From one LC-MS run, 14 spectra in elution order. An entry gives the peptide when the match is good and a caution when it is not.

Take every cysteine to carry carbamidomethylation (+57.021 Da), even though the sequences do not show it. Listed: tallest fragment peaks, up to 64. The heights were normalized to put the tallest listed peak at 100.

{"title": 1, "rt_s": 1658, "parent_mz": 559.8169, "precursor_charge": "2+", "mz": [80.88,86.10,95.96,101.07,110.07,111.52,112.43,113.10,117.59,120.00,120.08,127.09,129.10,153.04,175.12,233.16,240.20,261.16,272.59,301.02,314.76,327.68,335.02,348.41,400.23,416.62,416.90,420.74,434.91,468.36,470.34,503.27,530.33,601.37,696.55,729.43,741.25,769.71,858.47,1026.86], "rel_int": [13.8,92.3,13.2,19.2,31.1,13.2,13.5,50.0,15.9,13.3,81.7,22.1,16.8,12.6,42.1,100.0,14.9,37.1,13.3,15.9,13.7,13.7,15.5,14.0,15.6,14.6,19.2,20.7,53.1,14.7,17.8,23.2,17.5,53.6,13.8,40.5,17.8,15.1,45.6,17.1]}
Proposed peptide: LFEQAINKR
Reliability: near certain
Error: -4.6 ppm; Matched intensity: 54%; Organism: Nitrospira moscoviensis
Assignments:
86.10  L/I immonium
101.07  Q immonium
120.08  F immonium
175.12  y1
233.16  a2
261.16  b2
400.23  y3-NH3
420.74  y7-H2O++
503.27  y8++
530.33  y4
601.37  y5
729.43  y6
858.47  y7

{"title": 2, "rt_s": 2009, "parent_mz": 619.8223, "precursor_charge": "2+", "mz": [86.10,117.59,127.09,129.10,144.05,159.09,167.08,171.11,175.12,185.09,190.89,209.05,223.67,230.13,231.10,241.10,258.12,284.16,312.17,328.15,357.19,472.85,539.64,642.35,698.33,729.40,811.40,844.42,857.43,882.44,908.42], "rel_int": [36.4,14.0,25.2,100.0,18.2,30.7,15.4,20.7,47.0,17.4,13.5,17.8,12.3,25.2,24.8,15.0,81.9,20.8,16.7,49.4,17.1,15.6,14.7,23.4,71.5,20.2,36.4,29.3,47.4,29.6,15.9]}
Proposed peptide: WAVALGGGTNHR
Reliability: very likely
Error: -1.3 ppm; Matched intensity: 43%; Organism: Nitrospira moscoviensis
Assignments:
86.10  L/I immonium
159.09  W immonium
171.11  int AV
175.12  y1
230.13  a2
258.12  b2
357.19  b3
698.33  y7
811.40  y8
882.44  y9

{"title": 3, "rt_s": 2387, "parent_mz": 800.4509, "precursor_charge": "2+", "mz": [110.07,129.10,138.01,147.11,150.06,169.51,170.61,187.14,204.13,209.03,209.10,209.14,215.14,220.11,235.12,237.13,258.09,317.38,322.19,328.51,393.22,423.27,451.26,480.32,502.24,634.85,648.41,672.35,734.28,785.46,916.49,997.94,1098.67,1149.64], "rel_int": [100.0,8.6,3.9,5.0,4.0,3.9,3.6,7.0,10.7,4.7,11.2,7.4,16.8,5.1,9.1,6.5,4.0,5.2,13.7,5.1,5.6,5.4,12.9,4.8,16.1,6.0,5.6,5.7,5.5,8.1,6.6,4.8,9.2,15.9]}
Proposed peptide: TLVHPAPVIAVHMSK
Reliability: very likely
Error: -5.9 ppm; Matched intensity: 70%; Organism: Nitrospira moscoviensis
Assignments:
110.07  H immonium
129.10  y1-H2O
147.11  y1
187.14  a2
209.14  int VH-CO
215.14  b2
235.12  int HP
237.13  int VH
393.22  y7++
423.27  a4
451.26  b4
480.32  int PVIAV
502.24  y4
634.85  y12-H2O++
672.35  y6
1098.67  b11
1149.64  y11

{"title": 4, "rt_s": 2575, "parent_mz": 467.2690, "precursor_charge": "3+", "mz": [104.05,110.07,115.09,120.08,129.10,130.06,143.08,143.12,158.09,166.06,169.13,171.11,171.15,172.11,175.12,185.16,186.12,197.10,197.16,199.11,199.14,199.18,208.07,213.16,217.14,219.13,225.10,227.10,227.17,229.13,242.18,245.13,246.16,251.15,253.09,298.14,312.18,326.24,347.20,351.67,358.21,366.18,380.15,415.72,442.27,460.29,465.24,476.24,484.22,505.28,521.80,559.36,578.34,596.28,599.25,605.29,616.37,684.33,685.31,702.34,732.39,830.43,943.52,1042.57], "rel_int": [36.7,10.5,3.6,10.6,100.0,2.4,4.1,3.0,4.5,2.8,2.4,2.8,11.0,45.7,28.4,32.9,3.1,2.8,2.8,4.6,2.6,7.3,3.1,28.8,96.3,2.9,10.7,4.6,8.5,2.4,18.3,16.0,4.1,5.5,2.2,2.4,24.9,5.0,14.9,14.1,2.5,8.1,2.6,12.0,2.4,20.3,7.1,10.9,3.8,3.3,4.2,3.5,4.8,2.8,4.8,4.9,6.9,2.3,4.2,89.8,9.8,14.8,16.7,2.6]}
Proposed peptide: MIIVLKPEATER
Reliability: near certain
Error: -3.8 ppm; Matched intensity: 57%; Organism: Nitrospira moscoviensis
Assignments:
104.05  M immonium
158.09  y1-NH3
175.12  y1
185.16  int IV-CO
199.11  int PE-CO
199.18  int II-CO
213.16  int IV
217.14  a2
227.10  int PE
227.17  int II
242.18  int LK
245.13  b2
298.14  int PEA
326.24  int IIV
351.67  y6++
358.21  b3
415.72  y7++
476.24  y4
521.80  y9++
578.34  y10++
605.29  y5
684.33  y6-H2O
685.31  y6-NH3
702.34  y6
830.43  y7
943.52  y8
1042.57  y9

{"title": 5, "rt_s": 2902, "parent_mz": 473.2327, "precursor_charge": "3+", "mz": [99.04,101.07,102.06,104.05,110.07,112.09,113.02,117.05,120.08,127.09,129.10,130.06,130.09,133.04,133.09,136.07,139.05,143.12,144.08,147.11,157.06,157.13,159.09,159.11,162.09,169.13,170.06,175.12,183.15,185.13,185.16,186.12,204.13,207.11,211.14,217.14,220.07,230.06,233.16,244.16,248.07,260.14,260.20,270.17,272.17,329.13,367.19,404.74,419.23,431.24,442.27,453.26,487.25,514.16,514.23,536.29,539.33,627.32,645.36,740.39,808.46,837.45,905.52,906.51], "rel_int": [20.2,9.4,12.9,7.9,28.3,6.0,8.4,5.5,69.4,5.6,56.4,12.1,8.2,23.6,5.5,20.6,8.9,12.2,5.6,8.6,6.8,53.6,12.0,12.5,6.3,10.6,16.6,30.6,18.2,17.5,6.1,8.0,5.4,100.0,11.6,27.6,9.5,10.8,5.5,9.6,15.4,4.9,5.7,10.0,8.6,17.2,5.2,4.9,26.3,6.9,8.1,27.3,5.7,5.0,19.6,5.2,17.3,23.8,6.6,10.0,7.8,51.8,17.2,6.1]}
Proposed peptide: SFCSVPLLSHDR
Reliability: very likely
Error: -4.0 ppm; Matched intensity: 38%; Organism: Nitrospira moscoviensis
Assignments:
110.07  H immonium
112.09  R-NH3 immonium
120.08  F immonium
133.04  C(cam) immonium
175.12  y1
207.11  a2
419.23  y7++
514.23  y4
627.32  y5
740.39  y6
837.45  y7

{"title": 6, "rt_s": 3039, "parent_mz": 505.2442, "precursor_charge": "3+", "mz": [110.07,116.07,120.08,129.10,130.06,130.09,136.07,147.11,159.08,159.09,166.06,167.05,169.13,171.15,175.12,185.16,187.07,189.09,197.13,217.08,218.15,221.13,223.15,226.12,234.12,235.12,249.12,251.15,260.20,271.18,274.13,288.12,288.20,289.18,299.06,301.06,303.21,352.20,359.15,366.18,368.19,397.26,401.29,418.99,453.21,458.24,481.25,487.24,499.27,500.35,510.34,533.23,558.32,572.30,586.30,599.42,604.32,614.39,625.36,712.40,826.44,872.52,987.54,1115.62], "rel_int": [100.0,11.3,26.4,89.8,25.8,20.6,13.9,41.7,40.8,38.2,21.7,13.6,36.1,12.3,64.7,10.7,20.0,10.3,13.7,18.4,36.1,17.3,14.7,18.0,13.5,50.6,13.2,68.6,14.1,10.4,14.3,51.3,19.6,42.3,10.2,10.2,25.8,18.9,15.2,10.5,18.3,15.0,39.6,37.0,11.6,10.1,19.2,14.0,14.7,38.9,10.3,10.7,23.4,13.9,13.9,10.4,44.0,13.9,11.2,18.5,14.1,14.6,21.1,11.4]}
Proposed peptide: DAEWWSLAHDKR
Reliability: likely
Assignments:
110.07  H immonium
159.08  a2
159.09  W immonium
175.12  y1
187.07  b2
288.12  a3
303.21  y2
458.24  int WSLA
826.44  y7
Likely co-fragmented peptide: IHTFLSTSDIHLK/3 at m/z 504.61, with y1 147.11, b2 251.15, y2 260.20, b3 352.20, y3 397.26, b4 499.27, y4 510.34, y6 712.40

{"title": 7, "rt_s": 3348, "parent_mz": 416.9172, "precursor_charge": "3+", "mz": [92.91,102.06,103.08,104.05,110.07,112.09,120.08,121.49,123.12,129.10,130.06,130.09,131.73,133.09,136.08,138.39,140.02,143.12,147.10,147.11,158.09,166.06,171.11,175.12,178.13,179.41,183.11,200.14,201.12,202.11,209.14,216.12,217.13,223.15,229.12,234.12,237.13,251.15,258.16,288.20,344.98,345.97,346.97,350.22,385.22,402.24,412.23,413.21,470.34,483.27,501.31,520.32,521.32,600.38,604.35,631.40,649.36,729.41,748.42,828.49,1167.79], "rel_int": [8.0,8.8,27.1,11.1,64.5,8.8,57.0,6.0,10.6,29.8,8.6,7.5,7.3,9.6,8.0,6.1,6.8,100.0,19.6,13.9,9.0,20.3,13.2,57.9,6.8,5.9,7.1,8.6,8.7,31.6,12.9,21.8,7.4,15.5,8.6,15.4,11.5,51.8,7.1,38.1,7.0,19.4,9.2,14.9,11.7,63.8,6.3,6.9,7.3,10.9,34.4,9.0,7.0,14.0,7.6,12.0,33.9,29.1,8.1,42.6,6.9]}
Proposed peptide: GLLHVEVVNLR
Reliability: near certain
Error: -4.2 ppm; Matched intensity: 59%; Organism: Nitrospira moscoviensis
Assignments:
102.06  E immonium
110.07  H immonium
112.09  R-NH3 immonium
143.12  a2
158.09  y1-NH3
171.11  b2
175.12  y1
201.12  int VE-CO
209.14  int HV-CO
223.15  int LH-CO
229.12  int VE
237.13  int HV
251.15  int LH
288.20  y2
350.22  int LHV
385.22  y3-NH3
402.24  y3
483.27  y8++
501.31  y4
520.32  b5
600.38  y5
649.36  b6
729.41  y6
828.49  y7

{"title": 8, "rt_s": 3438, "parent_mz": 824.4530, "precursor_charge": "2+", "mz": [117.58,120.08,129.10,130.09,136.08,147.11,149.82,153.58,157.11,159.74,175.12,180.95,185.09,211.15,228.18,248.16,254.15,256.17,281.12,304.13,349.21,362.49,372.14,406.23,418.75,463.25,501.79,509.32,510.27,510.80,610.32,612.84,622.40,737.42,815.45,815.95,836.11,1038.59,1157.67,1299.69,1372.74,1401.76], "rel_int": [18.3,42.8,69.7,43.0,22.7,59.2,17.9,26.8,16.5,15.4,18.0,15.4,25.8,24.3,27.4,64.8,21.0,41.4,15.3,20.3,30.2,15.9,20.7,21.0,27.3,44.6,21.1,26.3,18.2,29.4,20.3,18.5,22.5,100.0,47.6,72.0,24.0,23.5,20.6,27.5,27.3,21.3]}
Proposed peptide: RVPGVIDVTTFGGTTK
Reliability: near certain
Error: -4.7 ppm; Matched intensity: 68%; Organism: Nitrospira moscoviensis
Assignments:
120.08  F immonium
129.10  y1-H2O
130.09  y1-NH3
147.11  y1
228.18  a2
248.16  y2
254.15  int VPG
256.17  b2
349.21  y3
406.23  y4
418.75  b8++
463.25  y5
509.32  b5
510.80  b10-H2O++
610.32  y6
612.84  b12-H2O++
622.40  b6
737.42  b7
815.45  prec-H2O++
815.95  prec-NH3++
1038.59  b10
1299.69  b13

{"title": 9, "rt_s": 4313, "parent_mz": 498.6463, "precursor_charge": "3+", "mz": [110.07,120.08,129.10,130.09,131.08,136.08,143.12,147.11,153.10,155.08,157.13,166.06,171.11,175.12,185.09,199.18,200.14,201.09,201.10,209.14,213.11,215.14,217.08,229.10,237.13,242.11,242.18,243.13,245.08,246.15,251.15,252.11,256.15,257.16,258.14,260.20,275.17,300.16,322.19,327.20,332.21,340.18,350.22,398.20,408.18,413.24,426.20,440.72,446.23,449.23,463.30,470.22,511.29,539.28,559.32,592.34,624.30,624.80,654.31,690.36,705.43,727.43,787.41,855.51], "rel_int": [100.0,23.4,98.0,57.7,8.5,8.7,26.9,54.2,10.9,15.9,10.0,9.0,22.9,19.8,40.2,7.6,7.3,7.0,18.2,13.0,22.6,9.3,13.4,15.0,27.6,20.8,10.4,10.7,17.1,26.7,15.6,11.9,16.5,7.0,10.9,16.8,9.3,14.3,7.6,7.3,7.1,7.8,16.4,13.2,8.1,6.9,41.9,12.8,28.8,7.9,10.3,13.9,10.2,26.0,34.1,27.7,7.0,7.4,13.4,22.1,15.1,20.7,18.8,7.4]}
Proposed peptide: LGLELLKPELIQK
Reliability: near certain
Error: -3.9 ppm; Matched intensity: 26%; Organism: Nitrospira moscoviensis
Assignments:
129.10  y1-H2O
130.09  y1-NH3
143.12  a2
147.11  y1
153.10  b2-H2O
171.11  b2
257.16  y2-H2O
258.14  y2-NH3
275.17  y2
413.24  b4
727.43  y6
Likely co-fragmented peptide: HVILELPMIAEAR/3 at m/z 497.95, with y1 175.12, b2 237.13, y2 246.15, b3 350.22, y4 446.23, b4 463.30, y5 559.32, b5 592.34, y6 690.36, b6 705.43, y7 787.41

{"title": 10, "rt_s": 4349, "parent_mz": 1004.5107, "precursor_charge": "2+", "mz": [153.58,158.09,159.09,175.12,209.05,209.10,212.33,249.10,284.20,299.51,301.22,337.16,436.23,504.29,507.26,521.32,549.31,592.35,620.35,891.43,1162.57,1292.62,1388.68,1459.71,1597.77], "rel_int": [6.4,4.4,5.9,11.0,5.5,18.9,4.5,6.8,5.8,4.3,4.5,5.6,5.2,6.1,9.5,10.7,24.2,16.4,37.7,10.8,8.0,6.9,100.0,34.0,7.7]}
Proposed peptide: LGLQHAPESALGYYYLGR
Reliability: very likely
Error: -7.2 ppm; Matched intensity: 81%; Organism: Nitrospira moscoviensis
Assignments:
158.09  y1-NH3
175.12  y1
209.10  int HA
284.20  b3
337.16  int QHA
436.23  int GLQH
521.32  a5
549.31  b5
592.35  a6
620.35  b6
891.43  y7
1162.57  y10
1388.68  y12
1459.71  y13

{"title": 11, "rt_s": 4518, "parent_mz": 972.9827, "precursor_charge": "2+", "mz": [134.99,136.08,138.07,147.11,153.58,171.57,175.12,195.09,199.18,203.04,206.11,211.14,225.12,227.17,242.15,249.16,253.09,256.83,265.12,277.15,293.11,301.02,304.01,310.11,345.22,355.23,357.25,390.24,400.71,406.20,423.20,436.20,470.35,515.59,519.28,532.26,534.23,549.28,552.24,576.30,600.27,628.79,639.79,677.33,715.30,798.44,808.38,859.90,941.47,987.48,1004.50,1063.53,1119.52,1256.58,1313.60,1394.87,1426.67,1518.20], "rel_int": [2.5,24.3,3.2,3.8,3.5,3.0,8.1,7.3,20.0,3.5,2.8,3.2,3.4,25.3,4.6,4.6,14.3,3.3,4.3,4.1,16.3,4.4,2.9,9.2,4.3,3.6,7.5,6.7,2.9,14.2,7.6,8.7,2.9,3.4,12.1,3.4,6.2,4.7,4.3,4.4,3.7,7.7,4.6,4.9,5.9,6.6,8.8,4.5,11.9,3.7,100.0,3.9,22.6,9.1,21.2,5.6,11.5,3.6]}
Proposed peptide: LLYELGHDPVMQLTCR
Reliability: near certain
Error: -4.6 ppm; Matched intensity: 78%; Organism: Nitrospira moscoviensis
Assignments:
136.08  Y immonium
175.12  y1
195.09  int GH
199.18  a2
227.17  b2
242.15  int QL
249.16  int LY-CO
253.09  int HD
265.12  int YE-CO
277.15  int LY
293.11  int YE
310.11  int GHD
390.24  b3
406.20  int LYE
423.20  int LGHD
436.20  y3
519.28  b4
532.26  y4-NH3
549.28  y4
628.79  y10++
677.33  y5
808.38  y6
859.90  y14++
941.47  b8
987.48  y8-NH3
1004.50  y8
1119.52  y9
1256.58  y10
1313.60  y11
1426.67  y12

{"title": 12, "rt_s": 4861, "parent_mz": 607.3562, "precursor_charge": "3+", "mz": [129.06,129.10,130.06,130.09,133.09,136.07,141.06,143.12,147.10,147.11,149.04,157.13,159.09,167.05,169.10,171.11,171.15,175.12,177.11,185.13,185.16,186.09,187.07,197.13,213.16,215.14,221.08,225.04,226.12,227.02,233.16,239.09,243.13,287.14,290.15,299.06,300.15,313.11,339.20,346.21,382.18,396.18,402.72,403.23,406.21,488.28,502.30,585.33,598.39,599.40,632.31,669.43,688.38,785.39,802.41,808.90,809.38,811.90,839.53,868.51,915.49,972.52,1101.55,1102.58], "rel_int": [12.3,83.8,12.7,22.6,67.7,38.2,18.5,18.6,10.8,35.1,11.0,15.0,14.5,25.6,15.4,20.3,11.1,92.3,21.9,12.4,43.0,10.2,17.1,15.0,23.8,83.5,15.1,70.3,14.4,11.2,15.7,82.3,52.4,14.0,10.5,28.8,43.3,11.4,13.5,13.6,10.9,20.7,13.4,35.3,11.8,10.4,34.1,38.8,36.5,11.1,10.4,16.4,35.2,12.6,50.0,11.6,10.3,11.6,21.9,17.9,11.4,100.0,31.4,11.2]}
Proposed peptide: LVLAVGNEGQGLAPQLLK
Reliability: very likely
Error: -5.5 ppm; Matched intensity: 16%; Organism: Nitrospira moscoviensis
Assignments:
129.10  y1-H2O
130.09  y1-NH3
147.11  y1
185.16  a2
213.16  b2
598.39  y5
669.43  y6
839.53  y8
Likely co-fragmented peptide: IEGLNWVLDR/2 at m/z 607.83, with y1 175.12, b2 243.13, y2 290.15, b3 300.15, y3 403.23, y4 502.30, y5 688.38, y6 802.41, y8 972.52

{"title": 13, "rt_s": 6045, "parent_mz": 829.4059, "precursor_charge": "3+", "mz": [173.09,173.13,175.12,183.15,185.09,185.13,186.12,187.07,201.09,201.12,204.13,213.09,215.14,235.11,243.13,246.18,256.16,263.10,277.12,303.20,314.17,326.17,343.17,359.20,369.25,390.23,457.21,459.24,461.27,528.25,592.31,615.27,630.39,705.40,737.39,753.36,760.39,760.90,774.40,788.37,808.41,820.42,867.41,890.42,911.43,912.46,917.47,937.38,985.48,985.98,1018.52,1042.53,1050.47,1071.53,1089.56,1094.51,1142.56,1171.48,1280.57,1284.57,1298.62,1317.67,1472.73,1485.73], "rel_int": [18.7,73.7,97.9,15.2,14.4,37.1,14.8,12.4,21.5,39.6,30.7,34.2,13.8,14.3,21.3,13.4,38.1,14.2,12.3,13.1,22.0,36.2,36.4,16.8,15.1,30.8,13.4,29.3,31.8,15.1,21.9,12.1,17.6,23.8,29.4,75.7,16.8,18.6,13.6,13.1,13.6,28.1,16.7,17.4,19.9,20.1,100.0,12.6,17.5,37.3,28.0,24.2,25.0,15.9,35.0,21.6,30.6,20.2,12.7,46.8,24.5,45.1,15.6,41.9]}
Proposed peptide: IKGGWMDFDYAIATPDLMASVGK
Reliability: near certain
Error: -2.5 ppm; Matched intensity: 34%; Organism: Nitrospira moscoviensis
Assignments:
186.12  y2-H2O
204.13  y2
256.16  int AIA
303.20  y3
326.17  int PDL
390.23  y4
459.24  y9++
461.27  y5
528.25  int PDLMA
592.31  y6
705.40  y7
788.37  b7
820.42  y8
917.47  y9
1018.52  y10
1050.47  b9
1089.56  y11
1094.51  y20++
1284.57  b11

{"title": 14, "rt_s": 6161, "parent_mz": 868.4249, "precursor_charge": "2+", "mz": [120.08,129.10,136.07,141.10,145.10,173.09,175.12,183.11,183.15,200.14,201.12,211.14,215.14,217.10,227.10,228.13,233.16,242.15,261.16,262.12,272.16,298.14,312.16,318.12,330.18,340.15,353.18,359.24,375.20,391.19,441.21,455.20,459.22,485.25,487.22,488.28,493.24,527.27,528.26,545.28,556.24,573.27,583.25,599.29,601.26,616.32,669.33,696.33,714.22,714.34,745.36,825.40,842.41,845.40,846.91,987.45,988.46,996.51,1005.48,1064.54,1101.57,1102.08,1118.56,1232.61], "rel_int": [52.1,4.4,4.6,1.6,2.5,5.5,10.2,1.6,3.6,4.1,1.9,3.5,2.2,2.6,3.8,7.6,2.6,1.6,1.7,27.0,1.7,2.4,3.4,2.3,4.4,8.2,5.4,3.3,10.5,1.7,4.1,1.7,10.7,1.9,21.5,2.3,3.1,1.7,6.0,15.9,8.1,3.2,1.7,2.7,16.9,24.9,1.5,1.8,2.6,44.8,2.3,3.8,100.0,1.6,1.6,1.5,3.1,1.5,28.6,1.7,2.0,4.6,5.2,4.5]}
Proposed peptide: QDLFNLYPEAPLCR
Reliability: near certain
Error: -2.7 ppm; Matched intensity: 81%; Organism: Nitrospira moscoviensis
Assignments:
120.08  F immonium
136.07  Y immonium
175.12  y1
183.15  int PL-CO
200.14  int NL-CO
211.14  int PL
227.10  int PE
228.13  int NL
233.16  int LF-CO
261.16  int LF
262.12  int FN
298.14  int PEA
318.12  y2-NH3
340.15  b3-NH3
375.20  int LFN
487.22  b4-NH3
488.28  int LFNL
527.27  y4-H2O
528.26  y4-NH3
545.28  y4
599.29  y5-NH3
601.26  b5-NH3
616.32  y5
714.34  b6-NH3
745.36  y6
842.41  y7
988.46  y8-NH3
1005.48  y8
1118.56  y9
1232.61  y10

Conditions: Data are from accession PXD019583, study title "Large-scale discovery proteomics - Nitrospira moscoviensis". The sample analysed here came from Nitrospira moscoviensis. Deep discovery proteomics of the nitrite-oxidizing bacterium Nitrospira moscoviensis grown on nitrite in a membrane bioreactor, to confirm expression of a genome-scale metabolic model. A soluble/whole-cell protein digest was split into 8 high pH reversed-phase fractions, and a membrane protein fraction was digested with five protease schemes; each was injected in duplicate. Sample conditions: run type: fraction series; strain: M-1; genome: NZ_CP011801.1; material: cells; medium: NOB mineral salts medium with nitrite; setting: membrane bioreactor, steady state; extract: soluble protein fraction, high pH reversed-phase fractionated; fraction: high pH fraction 6. Enzyme: trypsin. Instrument of acquisition: Q Exactive.